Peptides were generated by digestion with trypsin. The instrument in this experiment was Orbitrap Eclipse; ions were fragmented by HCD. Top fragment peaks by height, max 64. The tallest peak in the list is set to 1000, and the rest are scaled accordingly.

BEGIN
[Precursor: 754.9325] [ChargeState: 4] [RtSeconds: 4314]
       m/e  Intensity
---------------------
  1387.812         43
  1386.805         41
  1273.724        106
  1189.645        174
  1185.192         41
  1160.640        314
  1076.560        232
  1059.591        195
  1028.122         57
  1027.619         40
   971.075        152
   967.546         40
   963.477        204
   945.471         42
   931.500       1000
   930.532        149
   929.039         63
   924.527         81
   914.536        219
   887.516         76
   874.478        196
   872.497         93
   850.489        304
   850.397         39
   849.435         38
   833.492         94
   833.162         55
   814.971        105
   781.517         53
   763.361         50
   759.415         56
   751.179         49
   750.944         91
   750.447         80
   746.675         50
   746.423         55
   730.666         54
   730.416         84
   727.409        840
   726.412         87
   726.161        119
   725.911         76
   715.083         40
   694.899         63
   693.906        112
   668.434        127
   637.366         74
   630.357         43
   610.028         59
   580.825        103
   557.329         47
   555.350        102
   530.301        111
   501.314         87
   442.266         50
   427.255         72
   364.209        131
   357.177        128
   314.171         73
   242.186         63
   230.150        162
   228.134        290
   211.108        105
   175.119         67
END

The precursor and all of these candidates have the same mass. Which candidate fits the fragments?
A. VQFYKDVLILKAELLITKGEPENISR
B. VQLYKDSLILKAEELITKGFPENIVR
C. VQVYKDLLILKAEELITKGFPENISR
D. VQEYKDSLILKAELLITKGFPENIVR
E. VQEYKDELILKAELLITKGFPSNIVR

VQEYKDSLILKAELLITKGFPENIVR, listed as D.

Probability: 99%
Assignments: 931.500 -> y8 | 727.409 -> y6 | 1160.640 -> y10 | 850.489 -> y15(2+) | 228.134 -> b2 | 1076.560 -> b9 | 914.536 -> y16(2+) | 963.477 -> b8 | 874.478 -> y7 | 1059.591 -> y9 | 1189.645 -> b10 | 230.150 -> internal TK | 971.075 -> y17(2+) | 930.532 -> y24(3+) | 364.209 -> y6(2+) | 357.177 -> b3 | 693.906 -> y12(2+) | 530.301 -> y9(2+) | 1273.724 -> y11 | 814.971 -> y14(2+) | 211.108 -> b2-17 | 580.825 -> y10(2+) | 833.492 -> y22(3+) M+1 | 872.497 -> b15(2+) | 750.944 -> y13(2+) M+1 | 501.314 -> y4 | 750.447 -> y13(2+) | 887.516 -> y23(3+) | 637.366 -> y11(2+) | 314.171 -> internal AEL | 427.255 -> internal AELL | 175.119 -> y1 | 929.039 -> b16(2+) | 242.186 -> internal LK | 694.899 -> b12(2+) | 610.028 -> y16(3+) | 1028.122 -> y18(2+) M+1 | 759.415 -> b13(2+) | 833.162 -> y22(3+) | 442.266 -> internal LKAE | 763.361 -> b6 | 1387.812 -> y12 M+1 | 630.357 -> y5 | 945.471 -> b8-18 | 1386.805 -> y12 | 1185.192 -> y21(2+) | 1027.619 -> y18(2+) | 715.083 -> b19(3+) | 850.397 -> b7